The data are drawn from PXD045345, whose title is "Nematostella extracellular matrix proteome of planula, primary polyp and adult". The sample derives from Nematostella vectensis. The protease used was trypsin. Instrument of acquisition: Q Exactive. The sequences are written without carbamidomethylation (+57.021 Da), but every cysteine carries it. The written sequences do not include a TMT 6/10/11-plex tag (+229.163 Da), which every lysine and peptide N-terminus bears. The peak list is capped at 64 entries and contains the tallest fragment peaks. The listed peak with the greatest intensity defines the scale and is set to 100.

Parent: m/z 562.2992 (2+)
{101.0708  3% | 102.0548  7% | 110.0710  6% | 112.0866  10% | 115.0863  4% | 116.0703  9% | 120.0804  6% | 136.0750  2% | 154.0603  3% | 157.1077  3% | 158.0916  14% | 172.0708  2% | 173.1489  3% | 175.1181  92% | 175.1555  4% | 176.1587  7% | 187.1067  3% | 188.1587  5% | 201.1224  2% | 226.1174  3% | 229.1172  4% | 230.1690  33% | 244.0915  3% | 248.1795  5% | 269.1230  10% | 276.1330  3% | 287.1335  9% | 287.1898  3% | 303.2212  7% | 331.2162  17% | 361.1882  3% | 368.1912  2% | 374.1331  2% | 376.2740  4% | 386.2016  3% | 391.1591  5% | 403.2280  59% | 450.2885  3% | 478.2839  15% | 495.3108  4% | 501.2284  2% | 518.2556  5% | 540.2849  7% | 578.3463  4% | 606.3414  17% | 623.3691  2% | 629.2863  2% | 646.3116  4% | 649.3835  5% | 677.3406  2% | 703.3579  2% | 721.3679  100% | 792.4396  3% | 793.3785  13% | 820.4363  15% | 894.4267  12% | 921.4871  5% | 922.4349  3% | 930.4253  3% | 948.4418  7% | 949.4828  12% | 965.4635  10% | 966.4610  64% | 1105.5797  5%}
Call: TFQDVER - 99%
Formula: C46[13C]4H79N12[15N]O16; Calculated monoisotopic mass: 1122.5872 Da; Precursor mass error: -3.0 ppm; Matched intensity: 70%; Bonds covered: 6 of 6; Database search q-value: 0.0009; Protein's organism: Nematostella vectensis; Neutral mass: 1122.584 Da
Matched peaks:
{101.0708  3% = imm(Q) | 102.0548  7% = imm(E) | 110.0710  6% = none | 112.0866  10% = imm(R-17) | 115.0863  4% = none | 116.0703  9% = none | 120.0804  6% = imm(F) | 136.0750  2% = none | 154.0603  3% = none | 157.1077  3% = y1-18 | 158.0916  14% = y1-17 | 172.0708  2% = none | 173.1489  3% = none | 175.1181  92% = y1 | 175.1555  4% = none | 176.1587  7% = none | 187.1067  3% = none | 188.1587  5% = none | 201.1224  2% = internal VE-28 | 226.1174  3% = none | 229.1172  4% = internal VE | 230.1690  33% = whole tag | 244.0915  3% = internal QD | 248.1795  5% = none | 269.1230  10% = none | 276.1330  3% = internal FQ | 287.1335  9% = y2-17 | 287.1898  3% = none | 303.2212  7% = a1 | 331.2162  17% = b1 | 361.1882  3% = none | 368.1912  2% = none | 374.1331  2% = none | 376.2740  4% = none | 386.2016  3% = y3-17 | 391.1591  5% = internal FQD | 403.2280  59% = y3 | 450.2885  3% = a2 | 478.2839  15% = b2 | 495.3108  4% = none | 501.2284  2% = y4-17 | 518.2556  5% = y4 | 540.2849  7% = none | 578.3463  4% = a3 | 606.3414  17% = b3 | 623.3691  2% = none | 629.2863  2% = y5-17 | 646.3116  4% = y5 | 649.3835  5% = none | 677.3406  2% = none | 703.3579  2% = b4-18 | 721.3679  100% = b4 | 792.4396  3% = a5 | 793.3785  13% = y6 | 820.4363  15% = b5 | 894.4267  12% = none | 921.4871  5% = a6 | 922.4349  3% = none | 930.4253  3% = none | 948.4418  7% = none | 949.4828  12% = b6 | 965.4635  10% = none | 966.4610  64% = none | 1105.5797  5% = none}